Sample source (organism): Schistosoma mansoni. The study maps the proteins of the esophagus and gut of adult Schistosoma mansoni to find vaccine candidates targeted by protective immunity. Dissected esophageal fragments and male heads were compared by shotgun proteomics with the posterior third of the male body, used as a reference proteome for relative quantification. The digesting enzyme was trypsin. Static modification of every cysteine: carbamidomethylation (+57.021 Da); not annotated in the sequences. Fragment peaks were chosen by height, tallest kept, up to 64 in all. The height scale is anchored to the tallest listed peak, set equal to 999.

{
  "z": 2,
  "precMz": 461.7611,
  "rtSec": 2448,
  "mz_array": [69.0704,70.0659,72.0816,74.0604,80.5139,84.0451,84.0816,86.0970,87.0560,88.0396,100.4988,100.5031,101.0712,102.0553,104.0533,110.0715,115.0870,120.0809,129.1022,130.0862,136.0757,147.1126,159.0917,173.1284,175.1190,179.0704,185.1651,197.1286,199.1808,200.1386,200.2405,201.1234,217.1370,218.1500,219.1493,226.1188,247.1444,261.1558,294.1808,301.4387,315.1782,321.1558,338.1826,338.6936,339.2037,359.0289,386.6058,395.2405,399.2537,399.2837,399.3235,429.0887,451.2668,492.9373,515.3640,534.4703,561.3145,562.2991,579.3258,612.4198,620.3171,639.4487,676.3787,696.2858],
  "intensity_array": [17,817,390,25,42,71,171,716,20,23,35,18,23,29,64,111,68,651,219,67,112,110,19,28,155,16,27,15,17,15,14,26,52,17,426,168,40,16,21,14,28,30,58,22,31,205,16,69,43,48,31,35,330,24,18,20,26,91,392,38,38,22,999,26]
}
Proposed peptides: {"FVPQIYR": "98%"}
Theoretical neutral mass: 921.5072 Da
Precursor mass error: +0.4 ppm
Intensity explained: 74%
Cleavages seen: 5 of 6
Source protein: PID domain-containing protein (A0A3Q0KLQ8)
Position in protein: 39-45
Observed mass: 921.508 Da
Residues the ladder does not order: F1-V2
Peak labels: 676.3787 y5, 70.0659 immonium P, 86.0970 immonium L/I, 120.0809 immonium F, 219.1493 a2, 579.3258 y4, 72.0816 immonium V, 451.2668 y3, 226.1188 PQ internal, 175.1190 y1, 136.0757 immonium Y, 562.2991 y4-NH3, 84.0451 immonium Q-NH3, 338.1826 y2, 247.1444 b2, 339.2037 PQI internal, 321.1558 y2-NH3, 561.3145 y4-H2O, 101.0712 immonium Q, 338.6936 y5(2+), 197.1286 VP internal